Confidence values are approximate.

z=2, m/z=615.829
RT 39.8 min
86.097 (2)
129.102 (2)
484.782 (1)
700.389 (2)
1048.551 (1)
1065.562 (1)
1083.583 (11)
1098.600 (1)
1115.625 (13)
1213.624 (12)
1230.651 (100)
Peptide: DMKRHRIQF, 0.90
Mods: none; Elemental formula: C53H87N19O13S; Calculated monoisotopic mass: 1229.6451 Da; Matched intensity: 82%; Bonds covered: 3 of 8; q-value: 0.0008; Protein match: DNA topoisomerase 2-alpha (TOP2A, P11388); Protein positions: 630-638
Peak assignments:
immonium L/I	86.097
y5	700.389
b8-17	1048.551
b8	1065.562
y8-17	1098.600
y8	1115.625
p	1230.651

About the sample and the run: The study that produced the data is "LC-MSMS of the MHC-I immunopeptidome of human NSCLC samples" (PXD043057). Sample origin: Homo sapiens. Sample conditions: material: lung tumor tissue; clinical group: non-small cell lung carcinoma; extract: MHC class I immunoprecipitation (W6/32), eluted peptides. There was no protease digestion in this experiment. The peptides were measured on orbitrap.